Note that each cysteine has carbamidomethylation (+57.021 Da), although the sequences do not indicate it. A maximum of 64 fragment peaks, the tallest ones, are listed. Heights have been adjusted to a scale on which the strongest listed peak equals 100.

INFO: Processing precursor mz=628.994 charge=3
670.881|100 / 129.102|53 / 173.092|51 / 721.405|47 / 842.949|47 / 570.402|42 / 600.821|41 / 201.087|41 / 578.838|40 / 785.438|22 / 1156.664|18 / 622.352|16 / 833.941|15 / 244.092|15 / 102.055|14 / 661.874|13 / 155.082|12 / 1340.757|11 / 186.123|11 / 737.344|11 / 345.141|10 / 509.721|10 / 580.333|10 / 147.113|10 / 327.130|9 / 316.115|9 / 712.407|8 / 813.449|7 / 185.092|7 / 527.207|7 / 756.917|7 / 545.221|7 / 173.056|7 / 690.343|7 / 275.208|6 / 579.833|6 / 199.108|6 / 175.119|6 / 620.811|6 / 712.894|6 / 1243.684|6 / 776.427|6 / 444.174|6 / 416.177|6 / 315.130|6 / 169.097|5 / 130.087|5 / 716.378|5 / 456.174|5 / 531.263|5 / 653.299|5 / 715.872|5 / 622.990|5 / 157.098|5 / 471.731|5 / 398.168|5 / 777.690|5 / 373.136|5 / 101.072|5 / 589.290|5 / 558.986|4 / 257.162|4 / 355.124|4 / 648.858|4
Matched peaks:
102.055,immonium E
129.102,y1-H2O
130.087,y1-NH3
147.113,y1
157.098,int. PS-CO
173.056,int. DG
173.092,a2
185.092,int. PS
199.108,int. TP
201.087,b2
244.092,int. NE
275.208,y2
316.115,b3
345.141,a4
355.124,b4-H2O
373.136,b4
416.177,a5
444.174,b5
527.207,b6-H2O
545.221,b6
578.838,y10^2+
622.352,y11^2+
622.990,parent-H2O^3+
661.874,y12-H2O^2+
670.881,y12^2+
712.407,y13-H2O^2+
712.894,y13-NH3^2+
721.405,y13^2+
756.917,y14^2+
776.427,y15-H2O^2+
785.438,y15^2+
833.941,y16-H2O^2+
842.949,y16^2+
1156.664,y10
1340.757,y12
Ranking:
1. AEDGATPSPSNETPKKKK 0.99
Modifications: none
Molecular formula: C79H133N23O30
Theoretical neutral mass: 1883.9589 Da
Intensity explained: 71%
Cleavages seen: 9 of 17
Source protein: Myristoylated alanine-rich C-kinase substrate (MARCKS, P29966)
Position in protein: 138-155
Taxon: Homo sapiens

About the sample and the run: Species sampled: Homo sapiens. Fragmented by HCD.